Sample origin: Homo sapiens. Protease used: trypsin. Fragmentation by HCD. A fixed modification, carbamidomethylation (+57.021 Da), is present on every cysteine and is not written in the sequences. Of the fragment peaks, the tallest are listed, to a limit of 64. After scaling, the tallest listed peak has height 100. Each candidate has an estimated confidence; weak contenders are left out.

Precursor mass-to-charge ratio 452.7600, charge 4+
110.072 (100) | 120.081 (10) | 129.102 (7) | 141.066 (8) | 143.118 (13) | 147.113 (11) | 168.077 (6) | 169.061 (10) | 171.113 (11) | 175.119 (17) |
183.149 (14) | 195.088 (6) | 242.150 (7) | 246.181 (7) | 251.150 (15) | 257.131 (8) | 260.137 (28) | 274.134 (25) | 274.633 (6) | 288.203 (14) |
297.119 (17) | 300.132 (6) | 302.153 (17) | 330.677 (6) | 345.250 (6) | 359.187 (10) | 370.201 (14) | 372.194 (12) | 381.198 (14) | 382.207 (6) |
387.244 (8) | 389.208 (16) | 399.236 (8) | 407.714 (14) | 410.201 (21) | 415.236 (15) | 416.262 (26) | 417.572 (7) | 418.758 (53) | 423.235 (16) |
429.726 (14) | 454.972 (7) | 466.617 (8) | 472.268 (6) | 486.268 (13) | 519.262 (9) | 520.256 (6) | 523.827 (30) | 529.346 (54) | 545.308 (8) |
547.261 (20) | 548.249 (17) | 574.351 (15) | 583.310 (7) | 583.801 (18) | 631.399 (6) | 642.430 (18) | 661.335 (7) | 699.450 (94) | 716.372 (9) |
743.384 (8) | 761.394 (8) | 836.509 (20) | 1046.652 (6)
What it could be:
  [Gln->pyro-Glu]-QGELHLTPLHGILQLR - 99%
PTMs: cyclisation to pyroglutamate on the N-terminus
Precursor error: +0.2 ppm
Matched intensity: 57%
Bonds covered: 12 of 15
Protein match: DNA-directed RNA polymerase III subunit RPC5 (POLR3E, Q9NVU0)
Residues: 121-136
Precursor neutral mass: 1807.011 Da
Peak annotations:
110.072 (100) (imm H) | 120.081 (10) (unassigned) | 129.102 (7) (unassigned) | 141.066 (8) (a2) | 143.118 (13) (int GI-CO) | 147.113 (11) (unassigned) | 168.077 (6) (unassigned) | 169.061 (10) (b2) | 171.113 (11) (int GI) | 175.119 (17) (y1) |
183.149 (14) (unassigned) | 195.088 (6) (int HG) | 242.150 (7) (int LQ) | 246.181 (7) (unassigned) | 251.150 (15) (int LH) | 257.131 (8) (unassigned) | 260.137 (28) (unassigned) | 274.134 (25) (unassigned) | 274.633 (6) (unassigned) | 288.203 (14) (y2) |
297.119 (17) (unassigned) | 300.132 (6) (unassigned) | 302.153 (17) (unassigned) | 330.677 (6) (unassigned) | 345.250 (6) (unassigned) | 359.187 (10) (unassigned) | 370.201 (14) (unassigned) | 372.194 (12) (unassigned) | 381.198 (14) (unassigned) | 382.207 (6) (unassigned) |
387.244 (8) (unassigned) | 389.208 (16) (unassigned) | 399.236 (8) (y3-NH3) | 407.714 (14) (unassigned) | 410.201 (21) (unassigned) | 415.236 (15) (unassigned) | 416.262 (26) (y3) | 417.572 (7) (unassigned) | 418.758 (53) (y7++) | 423.235 (16) (unassigned) |
429.726 (14) (unassigned) | 454.972 (7) (unassigned) | 466.617 (8) (y12+++) | 472.268 (6) (unassigned) | 486.268 (13) (unassigned) | 519.262 (9) (unassigned) | 520.256 (6) (unassigned) | 523.827 (30) (y9++) | 529.346 (54) (y4) | 545.308 (8) (b15+++) |
547.261 (20) (unassigned) | 548.249 (17) (b5) | 574.351 (15) (y10++) | 583.310 (7) (unassigned) | 583.801 (18) (b11++) | 631.399 (6) (unassigned) | 642.430 (18) (y5) | 661.335 (7) (b6) | 699.450 (94) (y6) | 716.372 (9) (unassigned) |
743.384 (8) (unassigned) | 761.394 (8) (unassigned) | 836.509 (20) (y7) | 1046.652 (6) (y9)